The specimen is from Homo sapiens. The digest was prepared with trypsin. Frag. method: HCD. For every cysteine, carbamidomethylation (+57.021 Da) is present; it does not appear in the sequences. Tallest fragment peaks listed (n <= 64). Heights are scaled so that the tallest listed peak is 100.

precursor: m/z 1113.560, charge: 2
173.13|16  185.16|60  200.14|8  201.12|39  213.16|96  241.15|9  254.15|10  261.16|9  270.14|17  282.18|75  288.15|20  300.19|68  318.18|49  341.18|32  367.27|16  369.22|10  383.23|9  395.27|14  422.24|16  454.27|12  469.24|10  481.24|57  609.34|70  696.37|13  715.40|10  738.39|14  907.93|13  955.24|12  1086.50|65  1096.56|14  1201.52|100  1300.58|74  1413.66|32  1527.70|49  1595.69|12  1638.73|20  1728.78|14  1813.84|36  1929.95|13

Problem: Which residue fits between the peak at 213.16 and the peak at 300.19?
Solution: The separation is 87.03, consistent with serine (S) at residue mass 87.03.

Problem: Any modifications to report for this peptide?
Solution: None.

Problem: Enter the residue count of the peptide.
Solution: Residues: 20.

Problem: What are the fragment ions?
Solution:
y2 +NK	261.16
y3 +G	318.18
y4 +Y	481.24
y5 +K	609.34
y6 +E	738.39
y9 +CST	1086.50
y10 +D	1201.52
y11 +V	1300.58
y12 +L	1413.66
y13 +N	1527.70
y16 +SAQ	1813.84
b2 +LV	213.16
b3 +S	300.19
y14-NH3	1638.73
b3-H2O	282.18
b4-H2O	395.27
a2	185.16
SL-CO internal	173.13
SL internal	201.12
SLS-H2O internal	270.14
SLS internal	288.15

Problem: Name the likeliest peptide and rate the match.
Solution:
1. LVSLSAQNLVDCSTEKYGNK | 99%